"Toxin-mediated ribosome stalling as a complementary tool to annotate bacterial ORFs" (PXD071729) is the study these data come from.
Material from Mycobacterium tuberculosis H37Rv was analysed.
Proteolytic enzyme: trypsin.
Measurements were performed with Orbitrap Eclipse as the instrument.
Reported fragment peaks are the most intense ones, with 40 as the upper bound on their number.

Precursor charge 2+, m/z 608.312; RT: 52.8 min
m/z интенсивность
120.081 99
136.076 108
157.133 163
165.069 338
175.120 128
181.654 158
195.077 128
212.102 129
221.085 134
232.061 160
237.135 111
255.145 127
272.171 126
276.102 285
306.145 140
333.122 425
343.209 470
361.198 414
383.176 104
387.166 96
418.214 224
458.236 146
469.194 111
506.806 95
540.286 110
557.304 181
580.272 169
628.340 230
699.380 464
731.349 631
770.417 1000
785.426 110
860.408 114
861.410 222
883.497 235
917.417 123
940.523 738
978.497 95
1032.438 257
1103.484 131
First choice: M[+15.9949]QGIAAAVDAPR
P(correct): 0.99
Explained intensity: 51%
Bonds covered: 10 of 11
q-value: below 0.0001
Protein match: Arginine deiminase (arcA, P9WQ05)
Residues: 85-96
Residues whose order the peaks leave open: M1-Q2
What each peak is:
y1 175.12
b2-CH4SO 212.10
y2-NH3 255.15
y2 272.17
b2 276.10
b3 333.12
y3 343.21
y4 458.24
y5 557.30
y6 628.34
y7 699.38
y8 770.42
y9 883.50
y10 940.52